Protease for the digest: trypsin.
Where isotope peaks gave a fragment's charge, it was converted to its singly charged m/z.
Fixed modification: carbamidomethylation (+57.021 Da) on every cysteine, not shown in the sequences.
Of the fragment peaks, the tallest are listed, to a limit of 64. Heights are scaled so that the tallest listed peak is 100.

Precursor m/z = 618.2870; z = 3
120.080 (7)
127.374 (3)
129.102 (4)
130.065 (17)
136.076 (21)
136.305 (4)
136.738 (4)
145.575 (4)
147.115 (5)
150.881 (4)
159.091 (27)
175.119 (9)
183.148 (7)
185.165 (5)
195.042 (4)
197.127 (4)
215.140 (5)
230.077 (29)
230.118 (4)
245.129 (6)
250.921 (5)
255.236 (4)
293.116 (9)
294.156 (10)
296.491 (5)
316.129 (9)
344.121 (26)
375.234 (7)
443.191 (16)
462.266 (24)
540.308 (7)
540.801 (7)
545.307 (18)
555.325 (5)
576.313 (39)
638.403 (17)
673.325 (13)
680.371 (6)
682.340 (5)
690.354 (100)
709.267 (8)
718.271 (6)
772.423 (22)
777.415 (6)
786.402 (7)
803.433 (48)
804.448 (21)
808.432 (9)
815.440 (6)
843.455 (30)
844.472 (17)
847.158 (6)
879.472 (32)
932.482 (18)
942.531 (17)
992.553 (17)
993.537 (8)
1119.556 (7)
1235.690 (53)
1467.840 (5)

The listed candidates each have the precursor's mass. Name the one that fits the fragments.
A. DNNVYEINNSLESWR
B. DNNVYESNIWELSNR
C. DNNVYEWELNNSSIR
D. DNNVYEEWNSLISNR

C: DNNVYEWELNNSSIR. A count of matched b and y ions gives 5 for A, 4 for B, 10 for C and 5 for D.

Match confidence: 99%
Peak annotations:
- imm. Y, 136.08
- imm. W, 159.09
- y1, 175.12
- b2, 230.08
- int. YE, 293.12
- a3, 316.13
- b3, 344.12
- y3, 375.23
- b4, 443.19
- y4, 462.27
- y5, 576.31
- y6-NH3, 673.33
- y6, 690.35
- b6-NH3, 718.27
- y7-NH3, 786.40
- y7, 803.43
- y8, 932.48